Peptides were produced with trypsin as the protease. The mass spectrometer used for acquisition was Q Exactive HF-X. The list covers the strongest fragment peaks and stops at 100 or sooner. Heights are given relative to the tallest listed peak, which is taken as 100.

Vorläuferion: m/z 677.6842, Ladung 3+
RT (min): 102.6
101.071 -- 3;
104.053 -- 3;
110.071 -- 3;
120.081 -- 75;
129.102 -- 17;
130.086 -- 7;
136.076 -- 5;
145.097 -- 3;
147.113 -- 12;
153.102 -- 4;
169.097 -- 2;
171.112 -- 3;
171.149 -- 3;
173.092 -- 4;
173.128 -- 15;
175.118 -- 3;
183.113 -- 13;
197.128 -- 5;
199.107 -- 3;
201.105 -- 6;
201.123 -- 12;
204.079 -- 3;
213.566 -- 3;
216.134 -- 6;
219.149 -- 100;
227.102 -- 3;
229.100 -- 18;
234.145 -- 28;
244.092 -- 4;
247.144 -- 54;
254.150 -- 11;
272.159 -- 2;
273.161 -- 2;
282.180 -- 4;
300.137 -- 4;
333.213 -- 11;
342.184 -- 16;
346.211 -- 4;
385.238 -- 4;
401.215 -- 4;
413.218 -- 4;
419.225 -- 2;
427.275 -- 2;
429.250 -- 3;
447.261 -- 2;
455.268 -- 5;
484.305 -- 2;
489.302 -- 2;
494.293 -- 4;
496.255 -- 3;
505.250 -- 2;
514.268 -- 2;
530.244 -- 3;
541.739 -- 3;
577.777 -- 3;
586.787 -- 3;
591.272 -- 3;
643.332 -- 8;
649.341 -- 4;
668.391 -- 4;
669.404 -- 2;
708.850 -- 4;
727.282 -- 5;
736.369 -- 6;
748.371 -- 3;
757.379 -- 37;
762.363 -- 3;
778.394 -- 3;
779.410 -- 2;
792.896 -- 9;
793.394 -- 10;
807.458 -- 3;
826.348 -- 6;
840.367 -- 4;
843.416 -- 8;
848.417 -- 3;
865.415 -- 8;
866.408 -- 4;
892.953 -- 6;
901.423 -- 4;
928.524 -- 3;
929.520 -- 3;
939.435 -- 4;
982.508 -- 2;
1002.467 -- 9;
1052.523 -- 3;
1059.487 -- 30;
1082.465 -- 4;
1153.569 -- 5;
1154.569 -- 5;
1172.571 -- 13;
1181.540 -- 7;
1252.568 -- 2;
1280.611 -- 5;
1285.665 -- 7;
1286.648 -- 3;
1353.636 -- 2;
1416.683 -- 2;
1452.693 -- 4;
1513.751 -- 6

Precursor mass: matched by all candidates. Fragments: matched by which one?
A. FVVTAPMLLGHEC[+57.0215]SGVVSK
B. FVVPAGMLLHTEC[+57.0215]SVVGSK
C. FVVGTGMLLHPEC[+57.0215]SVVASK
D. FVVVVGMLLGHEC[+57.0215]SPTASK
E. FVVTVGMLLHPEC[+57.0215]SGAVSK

A - FVVTAPMLLGHEC[+57.0215]SGVVSK.

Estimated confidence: 99%
Annotation: 104.053 = Imm-M, 110.071 = Imm-H, 120.081 = Imm-F, 129.102 = y1-H2O, 130.086 = y1-NH3, 145.097 = internal TA-CO, 147.113 = y1, 169.097 = internal AP, 171.112 = internal LG, 173.092 = internal TA, 173.128 = internal VT-CO, 183.113 = internal VT-H2O, 201.105 = internal PM-CO, 201.123 = internal VT, 216.134 = y2-H2O, 219.149 = a2, 229.100 = internal PM, 234.145 = y2, 247.144 = b2, 254.150 = internal VTA-H2O, 272.159 = internal VTA, 300.137 = internal APM, 333.213 = y3, 342.184 = internal PML, 346.211 = b3, 429.250 = b4-H2O, 447.261 = b4, 455.268 = internal PMLL, 489.302 = y5, 530.244 = y10 2+, 577.777 = y11-H2O 2+, 586.787 = y11 2+, 643.332 = y12 2+, 708.850 = y13 2+, 736.369 = y7, 748.371 = y14-H2O 2+, 757.379 = y14 2+, 792.896 = y15 2+, 793.394 = y15 2+ M+1, 843.416 = y16 2+, 865.415 = y8, 892.953 = y17 2+, 1002.467 = y9, 1059.487 = y10, 1154.569 = y11-H2O, 1172.571 = y11, 1285.665 = y12, 1416.683 = y13, 1513.751 = y14